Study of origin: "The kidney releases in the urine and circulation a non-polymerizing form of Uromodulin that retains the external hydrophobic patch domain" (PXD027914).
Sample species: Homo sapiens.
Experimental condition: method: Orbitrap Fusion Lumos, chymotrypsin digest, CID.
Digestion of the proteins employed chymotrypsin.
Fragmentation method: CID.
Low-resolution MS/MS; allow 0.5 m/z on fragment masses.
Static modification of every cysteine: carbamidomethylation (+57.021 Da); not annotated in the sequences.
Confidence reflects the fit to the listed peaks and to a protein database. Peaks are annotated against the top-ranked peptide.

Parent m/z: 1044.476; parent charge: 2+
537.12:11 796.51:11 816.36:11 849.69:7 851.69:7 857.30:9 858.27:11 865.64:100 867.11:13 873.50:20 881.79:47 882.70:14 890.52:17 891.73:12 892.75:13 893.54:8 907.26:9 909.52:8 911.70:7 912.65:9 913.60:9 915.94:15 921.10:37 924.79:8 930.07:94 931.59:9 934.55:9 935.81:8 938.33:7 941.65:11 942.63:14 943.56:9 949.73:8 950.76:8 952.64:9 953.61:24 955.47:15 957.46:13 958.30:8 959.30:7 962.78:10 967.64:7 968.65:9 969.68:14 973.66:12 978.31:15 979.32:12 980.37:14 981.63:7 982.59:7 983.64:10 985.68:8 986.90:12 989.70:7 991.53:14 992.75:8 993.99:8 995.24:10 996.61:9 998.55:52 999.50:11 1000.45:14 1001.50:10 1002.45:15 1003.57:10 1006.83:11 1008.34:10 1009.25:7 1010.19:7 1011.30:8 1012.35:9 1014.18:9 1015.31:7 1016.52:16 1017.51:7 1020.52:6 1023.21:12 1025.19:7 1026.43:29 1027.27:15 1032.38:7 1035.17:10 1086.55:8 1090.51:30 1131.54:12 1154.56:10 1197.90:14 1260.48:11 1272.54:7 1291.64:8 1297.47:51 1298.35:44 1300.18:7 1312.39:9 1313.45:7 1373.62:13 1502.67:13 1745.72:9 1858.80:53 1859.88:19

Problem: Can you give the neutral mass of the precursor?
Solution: A neutral mass of 2086.937 Da follows from (m/z − 1.00728) × 2.

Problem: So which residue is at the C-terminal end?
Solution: The residue is asparagine (N).

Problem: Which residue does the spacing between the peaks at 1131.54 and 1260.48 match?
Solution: The distance between the peaks is 128.94, which fits the residue mass of glutamate (E), 129.04.

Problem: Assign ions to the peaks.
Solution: {"957.46": "y8", "1086.55": "y9 +E", "1272.54": "y10 +W", "816.36": "b7", "1002.45": "b8 +W", "1131.54": "b9 +E", "1260.48": "b10 +E", "1373.62": "b11 +L", "1502.67": "b12 +E", "1745.72": "b14 +DQ", "1858.80": "b15 +L", "930.07": "b15^2", "921.10": "b15-18^2", "958.30": "y8 M+1", "1003.57": "b8 M+1", "1859.88": "b15 M+1"}

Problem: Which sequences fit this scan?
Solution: ARTQCQAWEELEDQLPN - very high

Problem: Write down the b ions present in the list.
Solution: b7, b8, b9, b10, b11, b12, b14 and b15.